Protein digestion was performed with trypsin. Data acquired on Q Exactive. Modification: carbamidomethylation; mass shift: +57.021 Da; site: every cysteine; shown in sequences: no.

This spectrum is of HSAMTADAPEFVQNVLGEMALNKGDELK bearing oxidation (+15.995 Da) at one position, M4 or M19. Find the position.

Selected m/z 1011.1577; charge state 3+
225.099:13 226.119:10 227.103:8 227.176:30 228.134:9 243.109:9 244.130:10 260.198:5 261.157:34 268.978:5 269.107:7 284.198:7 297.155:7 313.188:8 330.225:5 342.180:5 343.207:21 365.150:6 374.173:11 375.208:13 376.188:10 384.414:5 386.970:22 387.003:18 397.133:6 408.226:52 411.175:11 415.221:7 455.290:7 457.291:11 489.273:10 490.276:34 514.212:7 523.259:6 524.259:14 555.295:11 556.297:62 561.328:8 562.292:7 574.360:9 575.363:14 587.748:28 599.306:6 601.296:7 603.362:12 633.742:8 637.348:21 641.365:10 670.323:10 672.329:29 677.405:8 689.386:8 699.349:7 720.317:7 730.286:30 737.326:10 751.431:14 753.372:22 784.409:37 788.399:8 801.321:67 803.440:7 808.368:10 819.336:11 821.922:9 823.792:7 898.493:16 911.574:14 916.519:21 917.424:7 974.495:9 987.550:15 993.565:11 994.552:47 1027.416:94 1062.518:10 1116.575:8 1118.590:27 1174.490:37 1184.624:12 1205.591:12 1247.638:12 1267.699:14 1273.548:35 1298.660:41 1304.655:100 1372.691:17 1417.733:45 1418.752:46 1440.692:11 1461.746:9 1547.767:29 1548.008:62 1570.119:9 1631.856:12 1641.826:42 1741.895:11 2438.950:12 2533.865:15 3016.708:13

The modified site is M4, giving HSAM(+15.99)TADAPEFVQNVLGEMALNKGDELK. What is seen for b8 at 801.321, b10 at 1027.416 and y12 at 1304.655 fits M4 and does not fit M19.

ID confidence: high
Peak labels:
* 260.198 = y2
* 689.386 = y6
* 916.519 = y8
* 987.550 = y9
* 1118.590 = y10
* 1247.638 = y11
* 1304.655 = y12
* 1417.733 = y13
* 225.099 = b2
* 730.286 = b7
* 801.321 = b8
* 1027.416 = b10
* 514.212 = b10²⁺
* 1174.490 = b11
* 587.748 = b11²⁺
* 1273.548 = b12
* 898.493 = y8-H2O
* 1741.895 = y16-NH3
* 737.326 = b8-CH4SO
* 342.180 = internal VQN
* 374.173 = internal PEF
* 376.188 = internal EFV
* 601.296 = internal PEFVQ